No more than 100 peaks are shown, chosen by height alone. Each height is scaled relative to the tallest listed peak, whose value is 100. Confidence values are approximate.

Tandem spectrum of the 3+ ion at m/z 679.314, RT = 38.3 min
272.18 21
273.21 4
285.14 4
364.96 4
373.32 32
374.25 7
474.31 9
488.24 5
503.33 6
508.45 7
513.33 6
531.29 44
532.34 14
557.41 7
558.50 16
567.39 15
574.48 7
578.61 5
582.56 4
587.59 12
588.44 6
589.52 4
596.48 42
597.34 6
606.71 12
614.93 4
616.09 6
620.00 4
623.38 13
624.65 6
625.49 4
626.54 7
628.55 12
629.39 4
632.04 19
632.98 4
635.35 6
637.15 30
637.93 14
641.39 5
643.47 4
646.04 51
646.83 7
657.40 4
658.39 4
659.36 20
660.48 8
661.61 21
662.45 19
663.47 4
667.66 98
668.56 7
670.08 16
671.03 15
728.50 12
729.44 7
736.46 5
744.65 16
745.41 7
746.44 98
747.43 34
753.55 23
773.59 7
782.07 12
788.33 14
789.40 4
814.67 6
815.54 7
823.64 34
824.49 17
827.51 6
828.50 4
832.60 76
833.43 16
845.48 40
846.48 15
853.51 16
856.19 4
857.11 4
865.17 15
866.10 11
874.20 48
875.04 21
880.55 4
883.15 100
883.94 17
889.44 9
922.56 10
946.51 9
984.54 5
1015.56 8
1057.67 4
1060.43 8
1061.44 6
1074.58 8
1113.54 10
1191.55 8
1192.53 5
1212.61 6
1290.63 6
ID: DNKSDDLTGNMVSQGTTPR, 0.99
Chemical formula: C80H134N26O34S
Bond coverage: 11 of 18
Source protein: Coenzyme F420:L-glutamate ligase-like domain-containing protein (CD630_19530, Q187R2)
Position in protein: 346-364
Taxon: Clostridioides difficile
Neutral mass: 2034.920 Da
Order taken from the database: D1-L7, P18-R19
Assigned peaks: 272.18 y2; 373.32 y3; 374.25 y3 iso1; 474.31 y4; 513.33 y5-H2O; 531.29 y5; 532.34 y5 iso1; 574.48 y11²⁺; 596.48 b11²⁺; 641.39 y6-H2O; 646.04 b12²⁺; 659.36 y6; 660.48 y6 iso1; 746.44 y7; 747.43 y7 iso1; 753.55 b14²⁺; 782.07 b15²⁺; 788.33 b7; 789.40 b7 iso1; 827.51 y8-H2O; 832.60 b16²⁺; 845.48 y8; 846.48 y8 iso1; 883.15 b17²⁺; 889.44 b8; 922.56 b18-H2O²⁺; 946.51 b9; 1060.43 b10; 1061.44 b10 iso1; 1191.55 b11; 1192.53 b11 iso1; 1290.63 b12

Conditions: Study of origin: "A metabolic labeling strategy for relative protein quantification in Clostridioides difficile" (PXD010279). The sample originates from Clostridioides difficile 630. The study establishes 15N metabolic labeling for relative protein quantification in Clostridioides difficile 630Δerm. Cytosolic proteomes of cells grown in complex medium (BHI) and two minimal media (CDMM, CDCM), harvested in late exponential and early stationary phase in biological triplicates, were spiked with a 15N-labelled heavy standard and compared with label-free quantification (NSAF, LFQ). Experimental condition: strain: 630Δerm; material: cells; extract: cytosolic protein fraction; medium: brain heart infusion (BHI) complex medium; time: late exponential phase; internal standard: 15N-labelled cells grown on 15N-CDCM. Digest: trypsin. Instrument: LTQ Orbitrap Velos; fragmentation: CID. Low-resolution MS/MS; allow 0.5 m/z on fragment masses.